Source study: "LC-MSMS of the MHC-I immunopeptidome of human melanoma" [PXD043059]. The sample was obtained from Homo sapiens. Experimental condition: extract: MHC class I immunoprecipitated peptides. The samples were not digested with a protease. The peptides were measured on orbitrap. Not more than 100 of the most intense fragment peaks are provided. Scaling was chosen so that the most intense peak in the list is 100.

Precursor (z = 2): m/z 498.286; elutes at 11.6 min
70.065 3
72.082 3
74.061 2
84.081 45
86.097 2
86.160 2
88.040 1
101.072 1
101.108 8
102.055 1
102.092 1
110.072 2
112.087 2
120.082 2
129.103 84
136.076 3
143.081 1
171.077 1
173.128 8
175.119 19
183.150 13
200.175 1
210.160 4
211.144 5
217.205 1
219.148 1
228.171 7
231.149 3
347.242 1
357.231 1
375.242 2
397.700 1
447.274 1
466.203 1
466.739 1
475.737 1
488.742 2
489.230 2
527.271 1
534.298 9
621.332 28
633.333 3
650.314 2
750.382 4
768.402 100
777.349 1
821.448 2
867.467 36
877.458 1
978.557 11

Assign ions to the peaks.
y7 = 768.40; Imm-K-NH3 = 84.08; y8 = 867.47; y6 = 621.33; y1 = 175.12; y5 = 534.30; a1 = 101.11; b2 = 228.17; b2-NH3 = 211.14; b2-H2O = 210.16; y7-H2O = 750.38; Imm-V = 72.08; Imm-F = 120.08; b3 = 375.24; b8 = 821.45; Imm-R-NH3 = 112.09; b3-H2O = 357.23; a3 = 347.24; a2 = 200.18

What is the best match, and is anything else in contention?
KVFSGSSKR
Match confidence: 0.99
Other candidates: none close

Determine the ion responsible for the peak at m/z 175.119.
The peak at m/z 175.119 is y1: the last residue (R), charge 1+.